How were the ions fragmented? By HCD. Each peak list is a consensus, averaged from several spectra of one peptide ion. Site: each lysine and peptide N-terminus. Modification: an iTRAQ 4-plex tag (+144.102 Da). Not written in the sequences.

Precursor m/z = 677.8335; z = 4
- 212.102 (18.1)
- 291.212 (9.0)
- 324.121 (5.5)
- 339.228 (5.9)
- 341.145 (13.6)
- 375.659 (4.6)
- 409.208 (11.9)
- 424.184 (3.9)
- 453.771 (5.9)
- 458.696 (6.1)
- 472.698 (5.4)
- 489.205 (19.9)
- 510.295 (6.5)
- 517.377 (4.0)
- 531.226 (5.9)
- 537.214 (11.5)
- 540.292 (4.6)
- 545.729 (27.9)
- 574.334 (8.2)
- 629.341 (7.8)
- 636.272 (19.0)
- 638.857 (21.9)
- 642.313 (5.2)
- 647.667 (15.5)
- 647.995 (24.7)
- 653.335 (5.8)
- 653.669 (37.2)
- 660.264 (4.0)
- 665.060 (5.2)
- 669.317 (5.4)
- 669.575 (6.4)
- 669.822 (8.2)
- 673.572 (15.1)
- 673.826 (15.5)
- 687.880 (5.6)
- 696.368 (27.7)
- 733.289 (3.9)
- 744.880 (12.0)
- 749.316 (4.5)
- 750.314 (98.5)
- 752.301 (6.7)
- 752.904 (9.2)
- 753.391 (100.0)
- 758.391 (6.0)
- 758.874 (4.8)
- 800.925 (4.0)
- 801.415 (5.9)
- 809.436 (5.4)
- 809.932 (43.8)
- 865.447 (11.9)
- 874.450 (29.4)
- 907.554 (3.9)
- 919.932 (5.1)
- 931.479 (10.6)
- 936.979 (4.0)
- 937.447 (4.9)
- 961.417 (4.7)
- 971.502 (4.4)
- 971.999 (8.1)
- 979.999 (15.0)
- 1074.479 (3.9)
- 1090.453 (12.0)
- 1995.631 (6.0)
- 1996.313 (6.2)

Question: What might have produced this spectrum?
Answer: DNDFNPNELNDEQINDNKK
Probability correct: 99%
Not ruled out: none in contention

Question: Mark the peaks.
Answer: 212.102 = internal NP, 291.212 = y1, 339.228 = y3^2, 341.145 = internal PNE, 489.205 = b3, 540.292 = y11^3, 574.334 = y7^2, 636.272 = b4, 638.857 = y8^2, 653.669 = y14^3, 673.572 = p-NH3^4, 673.826 = p-NH3^4 M+1, 696.368 = y9^2, 733.289 = b5-NH3, 744.880 = y10-NH3^2, 750.314 = b5, 753.391 = y10^2, 800.925 = y11-H2O^2, 801.415 = y11-NH3^2, 809.932 = y11^2, 865.447 = y12-H2O^2, 874.450 = y12^2, 931.479 = y13^2, 961.417 = b7, 979.999 = y14^2, 1090.453 = b8